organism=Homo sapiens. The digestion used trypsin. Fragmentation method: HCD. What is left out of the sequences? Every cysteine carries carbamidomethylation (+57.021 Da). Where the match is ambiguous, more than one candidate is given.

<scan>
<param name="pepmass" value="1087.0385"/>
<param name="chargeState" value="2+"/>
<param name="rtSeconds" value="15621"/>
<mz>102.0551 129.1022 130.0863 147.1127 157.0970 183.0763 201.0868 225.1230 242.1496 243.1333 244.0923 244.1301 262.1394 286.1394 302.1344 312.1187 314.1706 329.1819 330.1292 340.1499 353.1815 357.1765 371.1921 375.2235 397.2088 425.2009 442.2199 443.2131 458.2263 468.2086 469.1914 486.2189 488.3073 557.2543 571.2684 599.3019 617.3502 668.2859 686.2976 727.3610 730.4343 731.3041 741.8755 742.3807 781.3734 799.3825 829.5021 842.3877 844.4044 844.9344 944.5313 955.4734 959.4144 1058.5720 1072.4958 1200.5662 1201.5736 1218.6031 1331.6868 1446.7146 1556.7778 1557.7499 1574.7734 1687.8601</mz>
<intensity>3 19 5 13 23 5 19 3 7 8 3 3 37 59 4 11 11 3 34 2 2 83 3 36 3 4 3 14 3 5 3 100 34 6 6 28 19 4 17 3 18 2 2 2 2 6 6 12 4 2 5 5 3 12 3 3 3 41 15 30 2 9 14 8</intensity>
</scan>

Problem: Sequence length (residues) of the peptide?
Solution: It has 18 residues.

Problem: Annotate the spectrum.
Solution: 147.11 (y1), 262.14 (y2), 375.22 (y3), 488.31 (y4), 617.35 (y5), 730.43 (y6), 829.50 (y7), 944.53 (y8), 1058.57 (y9), 1218.60 (y10), 1331.69 (y11), 1446.71 (y12), 1574.77 (y13), 1687.86 (y14), 157.10 (b1), 286.14 (b2), 357.18 (b3), 486.22 (b4), 599.30 (b5), 727.36 (b6), 842.39 (b7), 955.47 (b8), 130.09 (y1-NH3), 244.13 (y2-H2O), 1201.57 (y10-NH3), 1557.75 (y13-NH3), 468.21 (b4-H2O), 129.10 (a1), 329.18 (a3), 458.23 (a4), 183.08 (internal EA-H2O), 201.09 (internal EA), 225.12 (internal EL-H2O), 242.15 (internal LQ), 243.13 (internal EL), 244.09 (internal QD), 312.12 (internal EAE-H2O), 314.17 (internal AEL), 330.13 (internal EAE), 353.18 (internal ELQ-H2O), 371.19 (internal ELQ), 443.21 (internal EAEL), 102.06 (imm E)

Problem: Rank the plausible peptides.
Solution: [Carbamyl]-IEAELQDICNDVLELLDK
Match probability: 99%

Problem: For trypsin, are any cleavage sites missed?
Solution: Missed sites: 0.

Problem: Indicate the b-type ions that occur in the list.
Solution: b1, b2, b3, b4, b5, b6, b7 and b8.

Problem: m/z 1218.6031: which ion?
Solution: What appears at m/z 1218.6031 is y10, namely the last 10 residues (CNDVLELLDK), charge 1+.